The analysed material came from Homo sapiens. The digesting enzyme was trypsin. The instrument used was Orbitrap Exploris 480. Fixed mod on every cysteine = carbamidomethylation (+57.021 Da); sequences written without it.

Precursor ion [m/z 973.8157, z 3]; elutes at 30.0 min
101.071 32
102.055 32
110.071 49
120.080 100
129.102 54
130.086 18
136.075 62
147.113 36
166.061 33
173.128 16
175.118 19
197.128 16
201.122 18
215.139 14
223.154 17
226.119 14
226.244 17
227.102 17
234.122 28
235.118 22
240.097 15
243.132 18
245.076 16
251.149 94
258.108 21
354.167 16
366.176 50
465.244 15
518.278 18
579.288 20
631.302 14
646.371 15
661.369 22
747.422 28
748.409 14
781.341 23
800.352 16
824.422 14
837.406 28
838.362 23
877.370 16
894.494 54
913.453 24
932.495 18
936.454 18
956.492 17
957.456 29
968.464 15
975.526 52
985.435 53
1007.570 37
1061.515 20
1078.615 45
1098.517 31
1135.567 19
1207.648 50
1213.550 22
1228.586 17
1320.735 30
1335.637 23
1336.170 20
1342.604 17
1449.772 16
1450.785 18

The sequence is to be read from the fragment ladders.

For precursor m/z 973.8157 and charge 3+: neutral mass 2918.425 Da.

y ions in order from the C-terminus, measured from water plus a proton (19.018):
y1 147.113: +128.095 = K
y? 518.278: +371.165 = a gap, not read here
y? 646.371: +128.093 = K
y? 747.422: +101.051 = T
y? 894.494: +147.072 = F
y? 1007.570: +113.076 = L/I
y? 1078.615: +71.045 = A
y? 1207.648: +129.033 = E
y? 1320.735: +113.087 = L/I
y? 1449.772: +129.037 = E
End of the y ladder to MH+: 1469.66 = a gap, not read here

b ladder from the N-terminus, baseline proton = 1.007:
b2 251.149: +250.142 = a gap (could be H + L/I, in either order)
b3 366.176: +115.027 = D
b4 465.244: +99.068 = V
b5 579.288: +114.044 = N
b7 781.341: +202.053 = a gap (could be D + S, in either order)
b8 838.362: +57.021 = G
b9 985.435: +147.073 = F
b10 1098.517: +113.082 = L/I
b11 1213.550: +115.033 = D
b12 1342.604: +129.054 = E

Given the precursor mass, the b ion at 1342.604 and the y ion at 1449.772 break bonds that are 128.06 apart: Q

Combined: [250.142]DVN[202.053]GFLDEQELEALFTK[371.165]K. These steps give only the mass of each gap. I and L are not distinguished.

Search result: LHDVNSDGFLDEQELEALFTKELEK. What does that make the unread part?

The gap of 250.142 is LH, calculated 250.143.
The gap of 202.053 is SD, calculated 202.059.
The gap of 371.165 is ELE, calculated 371.169.
Peptide mass: 2918.419 Da (calculated).

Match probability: 99%
Assigned peaks:
imm. Q 101.071
imm. E 102.055
imm. H 110.071
imm. F 120.080
y_1-H2O 129.102
y_1-NH3 130.086
y_1 147.113
internal EL-CO 215.139
a_2 223.154
internal EQ-H2O 240.097
internal EL 243.132
internal DE 245.076
b_2 251.149
internal EQ 258.108
b_3 366.176
b_4 465.244
y_4 518.278
b_5 579.288
y_5 646.371
y_6 747.422
b_7 781.341
b_14 2+ 800.352
b_8 838.362
y_7 894.494
b_9 985.435
y_8 1007.570
y_18-NH3 2+ 1061.515
y_9 1078.615
b_10 1098.517
y_10 1207.648
b_11 1213.550
y_11 1320.735
b_12 1342.604
y_12 1449.772
y_12 iso1 1450.785